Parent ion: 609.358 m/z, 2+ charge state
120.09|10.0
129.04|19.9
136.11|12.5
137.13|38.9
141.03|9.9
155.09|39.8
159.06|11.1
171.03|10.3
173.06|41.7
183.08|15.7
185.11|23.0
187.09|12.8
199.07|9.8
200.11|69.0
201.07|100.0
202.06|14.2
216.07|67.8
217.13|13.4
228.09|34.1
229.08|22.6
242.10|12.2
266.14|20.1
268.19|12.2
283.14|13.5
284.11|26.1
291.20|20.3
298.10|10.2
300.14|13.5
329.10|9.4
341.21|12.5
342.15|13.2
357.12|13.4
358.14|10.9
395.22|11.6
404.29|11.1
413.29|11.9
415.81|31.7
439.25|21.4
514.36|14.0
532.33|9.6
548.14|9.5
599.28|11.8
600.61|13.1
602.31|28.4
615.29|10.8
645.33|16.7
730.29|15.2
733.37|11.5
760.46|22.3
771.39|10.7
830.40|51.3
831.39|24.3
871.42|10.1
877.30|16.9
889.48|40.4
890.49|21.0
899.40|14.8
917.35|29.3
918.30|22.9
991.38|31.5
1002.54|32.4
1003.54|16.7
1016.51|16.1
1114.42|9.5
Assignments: 137.13 -> y1-H2O | 155.09 -> y1 | 199.07 -> b2-NH3 | 216.07 -> b2 | 291.20 -> y2 | 329.10 -> b3 | 404.29 -> y3 | 514.36 -> y4-H2O | 532.33 -> y4 | 600.61 -> p-H2O++ | 645.33 -> y5 | 760.46 -> y6 | 889.48 -> y7 | 890.49 -> y7 13C | 899.40 -> a8 | 1002.54 -> y8 | 1003.54 -> y8 13C
Best hit: TNIEDLQIK(+8)K(+8)
Assignment confidence: very strong
Other candidates: -
Modified residues: a heavy SILAC label on K9 and a heavy SILAC label on K10
Backbone bonds with an ion: 8 of 9
From protein: Lysine-specific demethylase RSBN1L (RSBN1L, Q6PCB5)
Species: Homo sapiens
Observed mass: 1216.701 Da
Order not shown by the fragments: T1-N2

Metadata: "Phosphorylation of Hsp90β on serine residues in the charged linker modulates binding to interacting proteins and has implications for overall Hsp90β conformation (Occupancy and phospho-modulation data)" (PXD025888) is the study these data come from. Species: Homo sapiens. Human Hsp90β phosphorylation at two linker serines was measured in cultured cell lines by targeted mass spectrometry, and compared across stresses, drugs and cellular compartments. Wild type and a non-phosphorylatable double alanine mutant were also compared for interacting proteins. Which instrument? Orbitrap Fusion. Fragment masses are of low resolution, good to about 0.5 m/z.